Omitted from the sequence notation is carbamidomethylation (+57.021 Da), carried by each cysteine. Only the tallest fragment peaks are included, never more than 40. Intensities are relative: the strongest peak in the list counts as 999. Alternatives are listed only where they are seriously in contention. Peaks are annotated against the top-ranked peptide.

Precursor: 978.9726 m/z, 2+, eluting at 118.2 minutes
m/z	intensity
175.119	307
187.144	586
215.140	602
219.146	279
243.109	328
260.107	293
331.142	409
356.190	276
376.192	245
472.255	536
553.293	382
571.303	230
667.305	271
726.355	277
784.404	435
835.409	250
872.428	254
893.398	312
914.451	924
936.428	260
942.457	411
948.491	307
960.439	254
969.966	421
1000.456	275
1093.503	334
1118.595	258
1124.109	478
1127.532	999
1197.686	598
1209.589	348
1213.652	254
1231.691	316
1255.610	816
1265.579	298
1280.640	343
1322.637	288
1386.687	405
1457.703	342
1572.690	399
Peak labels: 175.119: y1+, 187.144: a2+, 215.140: b2+, 331.142: internal-AMQ, 553.293: b6-H2O+, 571.303: b6+, 784.404: y6+, 942.457: y8+, 969.966: parent-H2O++, 1127.532: y10+, 1255.610: y11+, 1457.703: y13+, 1572.690: y14+
Peptide call: TIVADAMQGQSAFSDLFR
Posterior probability: 0.99
Elemental formula: C85H133N23O28S | Calculated monoisotopic mass: 1955.9411 Da | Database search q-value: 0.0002 | Protein match: E3 ubiquitin-protein ligase RNF213 (Rnf213, A0A9J7H2D3) | Protein positions: 2805-2822 | Organism: Cricetulus griseus | Measured neutral mass: 1955.931 Da | Residues the ladder does not order: T1-I2, V3-A4, G9-Q10, S11-A12, F13-F17

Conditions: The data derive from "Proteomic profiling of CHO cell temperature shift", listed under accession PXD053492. Origin (species): Cricetulus griseus. Sample conditions: strain: CHO-K1 (monoclonal antibody producing); material: cells; medium: SFM-II; treatment: temperature shift to 31 °C. Digestion of the proteins employed trypsin. Spectra were recorded on Orbitrap Eclipse using HCD fragmentation.